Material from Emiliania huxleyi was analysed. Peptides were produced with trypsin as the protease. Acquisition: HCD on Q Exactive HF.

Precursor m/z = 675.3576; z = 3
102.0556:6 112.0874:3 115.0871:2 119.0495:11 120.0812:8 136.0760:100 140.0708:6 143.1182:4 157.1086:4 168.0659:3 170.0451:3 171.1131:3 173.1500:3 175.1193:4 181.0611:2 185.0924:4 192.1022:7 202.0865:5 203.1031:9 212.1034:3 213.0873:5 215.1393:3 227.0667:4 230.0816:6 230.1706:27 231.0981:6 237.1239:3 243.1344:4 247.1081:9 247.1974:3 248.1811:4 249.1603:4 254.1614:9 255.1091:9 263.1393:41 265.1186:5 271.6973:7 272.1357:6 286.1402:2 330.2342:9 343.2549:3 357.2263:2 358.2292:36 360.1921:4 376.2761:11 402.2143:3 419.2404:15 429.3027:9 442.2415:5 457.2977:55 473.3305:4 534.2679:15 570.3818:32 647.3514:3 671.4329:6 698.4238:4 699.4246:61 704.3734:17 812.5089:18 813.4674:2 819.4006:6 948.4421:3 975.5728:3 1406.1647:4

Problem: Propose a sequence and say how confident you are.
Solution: [TMT6plex]-QVIELYTEDGLDRPF, 0.99

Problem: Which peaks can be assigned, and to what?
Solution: imm. Y (136.0760), b4 (699.4246), b2 (457.2977), y2 (263.1393), b1 (358.2292), b3 (570.3818), whole tag (230.1706), b5 (812.5089), y6 (704.3734), y4 (534.2679), y3 (419.2404), a1 (330.2342), internal YT-H2O (247.1081), a2 (429.3027), internal RP (254.1614), internal TE-CO (203.1031), imm. F (120.0812), internal TE (231.0981), imm. E (102.0556), a4 (671.4329), y7 (819.4006), internal DR (272.1357), internal YT (265.1186), internal GLDR (442.2415), internal TE-H2O (213.0873), internal GL-CO (143.1182), internal IE (243.1344), imm. R-NH3 (112.0874), y8 (948.4421), y5 (647.3514), internal YT-CO (237.1239), b6 (975.5728), internal GL (171.1131), internal IE-CO (215.1393), y3-NH3 (402.2143), internal DGL (286.1402)

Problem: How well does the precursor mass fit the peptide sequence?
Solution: The deviation from the calculated m/z of 675.3561 is +2.2 ppm.

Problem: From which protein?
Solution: Uncharacterized protein (EHUX00137_LOCUS40204, A0A7S3X1S9), residues 229 to 243 (not unique: other genes encoding it, 13).

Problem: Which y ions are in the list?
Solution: y2, y3, y4, y5, y6, y7 and y8.